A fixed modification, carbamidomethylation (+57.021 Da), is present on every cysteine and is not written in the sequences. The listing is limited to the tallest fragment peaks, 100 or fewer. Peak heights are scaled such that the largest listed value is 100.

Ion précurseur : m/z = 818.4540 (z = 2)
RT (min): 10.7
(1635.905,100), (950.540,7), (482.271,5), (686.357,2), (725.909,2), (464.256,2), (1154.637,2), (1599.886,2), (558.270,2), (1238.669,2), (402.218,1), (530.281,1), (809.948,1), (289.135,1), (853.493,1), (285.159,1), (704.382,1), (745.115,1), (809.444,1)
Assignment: GQVLCKPGSVKPHTK
Assignment confidence: almost certain
Mods: only the fixed ones | Chemical formula: C71H122N22O20S | Precursor mass error: +0.5 ppm | Intensity explained: 95% | Cleavages seen: 7 of 14 | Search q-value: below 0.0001 | Precursor neutral mass: 1634.893 Da | Residues whose order the peaks leave open: G1-Q2, G8-K11, P12-K15
Assigned peaks:
285.159	b3
402.218	LCK internal
464.256	y4-H2O
482.271	y4
558.270	b5
686.357	b6
725.909	y13++
809.444	precursor-H2O++
809.948	precursor-NH3++
853.493	y8
950.540	y9
1154.637	b11
1238.669	y11
1635.905	precursor

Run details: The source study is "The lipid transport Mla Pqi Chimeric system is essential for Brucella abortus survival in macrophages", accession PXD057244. Sample: Brucella abortus. Recorded for this sample: material: cell lysate; extract: Strep-tag affinity pull-down of MpcA (MagStrep XT beads). Proteolysis: trypsin. The mass spectrometer was timsTOF Pro.